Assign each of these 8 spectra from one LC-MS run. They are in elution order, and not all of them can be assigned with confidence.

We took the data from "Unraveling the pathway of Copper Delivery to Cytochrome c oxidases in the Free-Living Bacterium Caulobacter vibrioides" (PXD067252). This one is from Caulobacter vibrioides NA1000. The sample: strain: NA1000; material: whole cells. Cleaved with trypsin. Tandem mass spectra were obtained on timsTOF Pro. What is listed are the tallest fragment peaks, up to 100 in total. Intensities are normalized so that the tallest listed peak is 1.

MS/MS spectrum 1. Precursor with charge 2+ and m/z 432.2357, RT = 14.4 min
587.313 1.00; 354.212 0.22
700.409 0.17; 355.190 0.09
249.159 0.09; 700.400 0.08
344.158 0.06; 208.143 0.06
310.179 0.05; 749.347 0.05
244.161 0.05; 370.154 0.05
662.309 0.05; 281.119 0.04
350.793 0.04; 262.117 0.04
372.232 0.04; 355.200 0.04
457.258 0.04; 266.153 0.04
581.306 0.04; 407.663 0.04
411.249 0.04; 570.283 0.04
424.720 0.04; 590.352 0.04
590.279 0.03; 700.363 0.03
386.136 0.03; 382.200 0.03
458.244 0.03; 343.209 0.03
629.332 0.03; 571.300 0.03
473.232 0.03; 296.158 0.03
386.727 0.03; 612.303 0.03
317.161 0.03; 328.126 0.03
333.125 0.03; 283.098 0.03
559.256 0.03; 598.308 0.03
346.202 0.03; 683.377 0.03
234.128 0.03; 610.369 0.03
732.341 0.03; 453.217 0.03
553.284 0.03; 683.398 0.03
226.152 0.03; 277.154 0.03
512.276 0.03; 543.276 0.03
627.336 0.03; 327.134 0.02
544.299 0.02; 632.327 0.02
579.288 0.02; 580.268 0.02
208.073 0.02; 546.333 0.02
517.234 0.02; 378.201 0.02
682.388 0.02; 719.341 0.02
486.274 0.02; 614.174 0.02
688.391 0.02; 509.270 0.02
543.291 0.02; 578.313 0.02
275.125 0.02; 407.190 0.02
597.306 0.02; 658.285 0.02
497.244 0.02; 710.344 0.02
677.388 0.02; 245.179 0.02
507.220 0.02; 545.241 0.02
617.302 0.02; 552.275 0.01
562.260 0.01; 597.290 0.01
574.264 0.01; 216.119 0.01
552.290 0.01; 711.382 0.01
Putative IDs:
1. YITNQPK (90%)
Precursor error: +2.3 ppm; Bond coverage: 3 of 6; Species: Caulobacter vibrioides
Labelled peaks: 587.313 -> y5, 354.212 -> y3-H2O, 249.159 -> a2, 700.400 -> y6, 344.158 -> internal-TNQ, 355.200 -> y3-NH3, 570.283 -> y5-NH3, 683.377 -> y6-NH3, 226.152 -> y2-H2O, 277.154 -> b2, 378.201 -> b3, 682.388 -> y6-H2O

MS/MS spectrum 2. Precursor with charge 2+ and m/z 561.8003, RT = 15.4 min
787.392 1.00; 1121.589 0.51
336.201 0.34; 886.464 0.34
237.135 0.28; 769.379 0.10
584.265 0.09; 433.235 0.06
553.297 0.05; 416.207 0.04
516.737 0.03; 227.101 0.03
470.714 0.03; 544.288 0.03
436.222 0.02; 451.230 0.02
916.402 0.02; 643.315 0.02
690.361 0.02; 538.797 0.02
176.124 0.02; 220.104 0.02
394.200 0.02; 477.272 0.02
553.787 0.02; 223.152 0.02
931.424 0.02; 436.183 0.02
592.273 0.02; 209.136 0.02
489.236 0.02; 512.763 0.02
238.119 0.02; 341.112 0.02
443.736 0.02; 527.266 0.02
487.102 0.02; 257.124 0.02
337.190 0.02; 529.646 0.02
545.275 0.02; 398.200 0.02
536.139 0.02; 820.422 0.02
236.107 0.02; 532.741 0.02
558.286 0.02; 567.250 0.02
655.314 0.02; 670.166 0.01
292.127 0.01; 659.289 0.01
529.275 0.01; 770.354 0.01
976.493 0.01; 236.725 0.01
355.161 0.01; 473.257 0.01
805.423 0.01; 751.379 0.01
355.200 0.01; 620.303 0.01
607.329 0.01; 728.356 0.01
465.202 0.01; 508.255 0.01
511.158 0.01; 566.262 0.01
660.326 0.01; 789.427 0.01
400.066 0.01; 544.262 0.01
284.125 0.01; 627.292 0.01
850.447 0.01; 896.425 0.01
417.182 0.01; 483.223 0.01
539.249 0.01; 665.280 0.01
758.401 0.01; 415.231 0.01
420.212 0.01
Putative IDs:
1. VHVPEGAQTGK (90%)
Precursor error: +2.8 ppm; Bond coverage: 4 of 10; Species: Caulobacter vibrioides
Labelled peaks: 787.392 -> y8, 336.201 -> b3, 886.464 -> y9, 237.135 -> b2, 769.379 -> y8-H2O, 584.265 -> internal-PEGAQT, 433.235 -> y4, 416.207 -> y4-NH3, 227.101 -> internal-PE, 544.288 -> b5-H2O, 451.230 -> b9-H2O++, 690.361 -> b7, 394.200 -> y8++, 209.136 -> a2, 443.736 -> y9++, 257.124 -> internal-GAQ, 770.354 -> y8-NH3, 976.493 -> b10, 355.161 -> internal-PEGA, 544.262 -> y6-NH3, 284.125 -> internal-PEG, 483.223 -> internal-PEGAQ, 415.231 -> y4-H2O

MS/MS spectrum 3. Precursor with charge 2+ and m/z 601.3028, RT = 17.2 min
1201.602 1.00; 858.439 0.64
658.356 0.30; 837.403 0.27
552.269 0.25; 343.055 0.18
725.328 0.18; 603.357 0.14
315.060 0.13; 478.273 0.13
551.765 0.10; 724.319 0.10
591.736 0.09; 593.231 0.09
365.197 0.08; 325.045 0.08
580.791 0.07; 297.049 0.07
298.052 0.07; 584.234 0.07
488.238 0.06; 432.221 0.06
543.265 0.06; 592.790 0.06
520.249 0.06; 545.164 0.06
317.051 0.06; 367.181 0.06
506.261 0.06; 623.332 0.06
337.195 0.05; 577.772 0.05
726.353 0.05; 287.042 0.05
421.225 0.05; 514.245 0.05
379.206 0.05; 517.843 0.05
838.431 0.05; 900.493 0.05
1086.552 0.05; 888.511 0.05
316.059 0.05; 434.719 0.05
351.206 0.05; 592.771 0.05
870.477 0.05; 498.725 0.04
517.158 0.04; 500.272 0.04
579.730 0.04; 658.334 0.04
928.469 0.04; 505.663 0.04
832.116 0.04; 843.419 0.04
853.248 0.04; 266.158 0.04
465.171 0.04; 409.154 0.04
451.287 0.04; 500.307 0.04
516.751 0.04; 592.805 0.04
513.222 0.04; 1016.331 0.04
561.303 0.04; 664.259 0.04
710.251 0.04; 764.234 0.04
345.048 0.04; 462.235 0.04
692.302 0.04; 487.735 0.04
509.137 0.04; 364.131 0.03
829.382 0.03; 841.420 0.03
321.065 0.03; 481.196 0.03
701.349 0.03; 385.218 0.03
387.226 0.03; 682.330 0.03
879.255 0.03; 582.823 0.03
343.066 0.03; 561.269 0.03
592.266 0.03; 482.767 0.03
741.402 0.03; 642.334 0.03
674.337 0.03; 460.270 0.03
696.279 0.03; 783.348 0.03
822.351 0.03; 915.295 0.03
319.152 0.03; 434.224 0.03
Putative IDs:
1. VAGHLYEGEAR (90%)
Precursor error: +1.9 ppm; Bond coverage: 7 of 10; Species: Caulobacter vibrioides
Labelled peaks: 837.403 -> y7, 478.273 -> b5, 551.765 -> y10++, 724.319 -> y6, 365.197 -> b4, 432.221 -> y4, 543.265 -> y10-NH3++, 592.790 -> precursor-NH3++, 623.332 -> b6-H2O, 337.195 -> a4, 514.245 -> b10++, 487.735 -> y8++, 561.269 -> y5, 460.270 -> b5-H2O

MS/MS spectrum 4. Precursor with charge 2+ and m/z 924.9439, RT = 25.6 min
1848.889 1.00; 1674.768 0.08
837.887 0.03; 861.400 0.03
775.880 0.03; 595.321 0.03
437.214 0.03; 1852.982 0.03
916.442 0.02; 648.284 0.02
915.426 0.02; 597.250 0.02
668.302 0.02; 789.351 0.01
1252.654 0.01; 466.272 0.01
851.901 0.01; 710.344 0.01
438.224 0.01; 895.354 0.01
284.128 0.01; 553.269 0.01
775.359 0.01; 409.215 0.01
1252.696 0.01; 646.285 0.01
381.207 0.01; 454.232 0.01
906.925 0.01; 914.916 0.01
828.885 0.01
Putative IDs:
1. GELHC(+57.02)VGATTLDEYRK (90%)
Precursor error: -5.6 ppm; Bond coverage: 6 of 15; Species: Caulobacter vibrioides
Labelled peaks: 1848.889 -> precursor, 595.321 -> y4, 437.214 -> b4, 916.442 -> precursor-NH3++, 597.250 -> b5, 1252.654 -> y11, 466.272 -> y3, 851.901 -> b15++, 710.344 -> y5

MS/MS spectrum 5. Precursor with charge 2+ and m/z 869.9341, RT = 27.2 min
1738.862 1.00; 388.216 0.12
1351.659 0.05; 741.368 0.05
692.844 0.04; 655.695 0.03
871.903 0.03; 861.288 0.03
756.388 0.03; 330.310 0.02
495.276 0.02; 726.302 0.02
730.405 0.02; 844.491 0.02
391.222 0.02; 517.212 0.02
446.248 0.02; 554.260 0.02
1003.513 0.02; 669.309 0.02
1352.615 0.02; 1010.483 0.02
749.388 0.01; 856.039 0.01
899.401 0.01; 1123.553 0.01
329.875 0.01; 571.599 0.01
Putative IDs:
1. VEKHENC(+57.02)LPMIPSGK (60%)
2. something unlisted (40%)
Labelled peaks: 1738.862 -> precursor, 388.216 -> y4, 1351.659 -> b11, 554.260 -> b9++, 1010.483 -> b8

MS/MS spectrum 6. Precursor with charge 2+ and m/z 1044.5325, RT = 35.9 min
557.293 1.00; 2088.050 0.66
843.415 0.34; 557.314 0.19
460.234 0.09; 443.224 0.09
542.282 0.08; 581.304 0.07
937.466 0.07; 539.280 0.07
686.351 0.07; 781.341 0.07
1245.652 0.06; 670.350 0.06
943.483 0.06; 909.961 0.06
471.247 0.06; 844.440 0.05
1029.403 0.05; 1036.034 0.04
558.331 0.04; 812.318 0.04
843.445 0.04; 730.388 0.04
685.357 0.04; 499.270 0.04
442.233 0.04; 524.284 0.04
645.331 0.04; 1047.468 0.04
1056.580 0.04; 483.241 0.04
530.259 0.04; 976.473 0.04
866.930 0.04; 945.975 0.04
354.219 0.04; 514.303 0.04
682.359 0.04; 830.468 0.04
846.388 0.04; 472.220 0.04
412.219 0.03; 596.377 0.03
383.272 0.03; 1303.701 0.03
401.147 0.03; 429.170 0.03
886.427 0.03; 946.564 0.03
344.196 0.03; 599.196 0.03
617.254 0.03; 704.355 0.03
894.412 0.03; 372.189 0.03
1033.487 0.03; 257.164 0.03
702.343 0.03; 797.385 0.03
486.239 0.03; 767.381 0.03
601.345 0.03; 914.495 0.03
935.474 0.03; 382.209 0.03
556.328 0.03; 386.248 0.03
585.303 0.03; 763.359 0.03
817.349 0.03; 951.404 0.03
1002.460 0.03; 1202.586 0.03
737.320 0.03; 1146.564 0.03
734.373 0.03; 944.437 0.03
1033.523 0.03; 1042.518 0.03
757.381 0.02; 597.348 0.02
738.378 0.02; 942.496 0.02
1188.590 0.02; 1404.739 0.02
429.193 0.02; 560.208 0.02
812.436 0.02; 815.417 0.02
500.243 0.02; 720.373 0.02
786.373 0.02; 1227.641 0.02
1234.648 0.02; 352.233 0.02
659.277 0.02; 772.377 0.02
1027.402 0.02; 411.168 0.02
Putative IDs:
1. VVASGGAGADTFLVSAQPPTDK (90%)
Precursor error: -1.5 ppm; Bond coverage: 10 of 21; Species: Caulobacter vibrioides
Labelled peaks: 557.293 -> y5, 2088.050 -> precursor, 843.415 -> y8, 460.234 -> y4, 581.304 -> b8-H2O, 539.280 -> y5-H2O, 1245.652 -> b14, 670.350 -> b9, 909.961 -> y19++, 1036.034 -> precursor-NH3++, 685.357 -> y6, 442.233 -> y4-H2O, 524.284 -> b7-H2O, 1303.701 -> y12, 886.427 -> b11, 1033.487 -> b12, 767.381 -> b10-H2O, 1146.564 -> b13, 738.378 -> y7-H2O, 942.496 -> y9, 1227.641 -> b14-H2O

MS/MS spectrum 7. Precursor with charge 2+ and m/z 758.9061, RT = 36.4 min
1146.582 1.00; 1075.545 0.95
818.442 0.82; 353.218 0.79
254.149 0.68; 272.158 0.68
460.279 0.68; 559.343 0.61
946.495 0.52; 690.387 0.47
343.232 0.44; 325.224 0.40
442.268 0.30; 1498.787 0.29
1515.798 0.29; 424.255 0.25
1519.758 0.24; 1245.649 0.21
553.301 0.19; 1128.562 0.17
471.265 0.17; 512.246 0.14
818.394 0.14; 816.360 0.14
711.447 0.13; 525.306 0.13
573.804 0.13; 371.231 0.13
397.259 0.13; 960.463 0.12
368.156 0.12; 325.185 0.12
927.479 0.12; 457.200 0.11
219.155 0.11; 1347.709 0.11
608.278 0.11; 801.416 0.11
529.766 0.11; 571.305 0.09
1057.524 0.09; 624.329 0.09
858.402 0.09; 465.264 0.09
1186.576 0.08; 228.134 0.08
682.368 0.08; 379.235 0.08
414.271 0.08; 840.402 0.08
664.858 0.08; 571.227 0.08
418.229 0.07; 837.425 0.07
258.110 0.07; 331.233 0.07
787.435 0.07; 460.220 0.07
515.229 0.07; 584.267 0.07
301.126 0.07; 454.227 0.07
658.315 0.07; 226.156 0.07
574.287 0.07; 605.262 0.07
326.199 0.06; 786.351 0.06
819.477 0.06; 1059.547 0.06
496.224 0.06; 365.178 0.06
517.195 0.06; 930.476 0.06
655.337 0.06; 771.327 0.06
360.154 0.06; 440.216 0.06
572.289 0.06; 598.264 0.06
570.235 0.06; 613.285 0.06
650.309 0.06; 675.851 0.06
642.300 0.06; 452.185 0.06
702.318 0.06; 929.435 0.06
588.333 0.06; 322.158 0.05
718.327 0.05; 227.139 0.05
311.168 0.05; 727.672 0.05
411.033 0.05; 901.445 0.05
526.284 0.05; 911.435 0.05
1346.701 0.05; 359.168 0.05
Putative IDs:
1. GLTVAEQQMVEIAK (99%)
Precursor error: +0.6 ppm; Bond coverage: 10 of 13; Species: Caulobacter vibrioides
Labelled peaks: 1146.582 -> y10, 1075.545 -> y9, 818.442 -> y7, 353.218 -> b4-H2O, 254.149 -> b3-H2O, 272.158 -> b3, 460.279 -> y4, 559.343 -> y5, 946.495 -> y8, 690.387 -> y6, 343.232 -> a4, 442.268 -> b5, 424.255 -> b5-H2O, 1245.649 -> y11, 553.301 -> b6-H2O, 1128.562 -> y10-H2O, 573.804 -> y10++, 371.231 -> b4, 457.200 -> internal-AEQQ, 801.416 -> y7-NH3, 529.766 -> y9-NH3++, 571.305 -> b6, 1057.524 -> b10, 1186.576 -> b11, 414.271 -> a5, 258.110 -> internal-EQ, 331.233 -> y3, 1346.701 -> y12

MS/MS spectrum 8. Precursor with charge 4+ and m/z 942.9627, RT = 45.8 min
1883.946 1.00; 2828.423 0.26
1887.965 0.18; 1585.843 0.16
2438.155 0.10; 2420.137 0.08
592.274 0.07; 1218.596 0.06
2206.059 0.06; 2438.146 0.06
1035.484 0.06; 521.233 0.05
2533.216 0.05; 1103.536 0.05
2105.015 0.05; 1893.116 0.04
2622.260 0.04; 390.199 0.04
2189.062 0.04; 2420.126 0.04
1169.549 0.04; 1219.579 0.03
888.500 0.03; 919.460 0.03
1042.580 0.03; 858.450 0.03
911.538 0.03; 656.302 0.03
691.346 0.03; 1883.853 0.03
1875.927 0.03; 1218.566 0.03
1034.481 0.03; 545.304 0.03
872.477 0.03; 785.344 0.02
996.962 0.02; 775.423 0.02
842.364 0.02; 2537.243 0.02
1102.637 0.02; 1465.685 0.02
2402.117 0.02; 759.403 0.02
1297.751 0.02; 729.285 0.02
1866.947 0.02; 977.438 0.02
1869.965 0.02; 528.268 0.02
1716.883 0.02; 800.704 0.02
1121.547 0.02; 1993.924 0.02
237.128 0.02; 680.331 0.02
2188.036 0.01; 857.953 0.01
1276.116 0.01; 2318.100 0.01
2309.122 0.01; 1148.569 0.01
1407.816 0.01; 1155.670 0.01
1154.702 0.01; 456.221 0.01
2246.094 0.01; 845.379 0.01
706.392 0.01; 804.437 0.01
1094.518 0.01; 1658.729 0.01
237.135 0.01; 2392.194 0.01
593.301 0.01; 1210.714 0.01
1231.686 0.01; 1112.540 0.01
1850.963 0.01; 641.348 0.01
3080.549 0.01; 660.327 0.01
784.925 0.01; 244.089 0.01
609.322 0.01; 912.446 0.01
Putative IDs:
1. DAGVIHIDGGSVTNEDKPADLTMTLALDDLVAMGEGK (90%)
Precursor error: -0.4 ppm; Bond coverage: 17 of 36; Species: Caulobacter vibrioides
Labelled peaks: 2420.137 -> b24-H2O, 592.274 -> y6, 1218.596 -> y12, 2206.059 -> b22, 2438.146 -> b24, 521.233 -> y5, 2533.216 -> b25-H2O, 1103.536 -> b22++, 2105.015 -> b21, 2622.260 -> b26, 390.199 -> y4, 2189.062 -> b22-NH3, 1219.579 -> b24++, 919.460 -> y9, 691.346 -> y7, 1875.927 -> y18-NH3, 1034.481 -> y10, 1465.685 -> b15, 1121.547 -> b12, 2188.036 -> b22-H2O, 1276.116 -> b25++, 706.392 -> b7, 804.437 -> y8, 1094.518 -> b22-H2O++, 593.301 -> b6, 660.327 -> b14-NH3++, 244.089 -> b3, 912.446 -> b27+++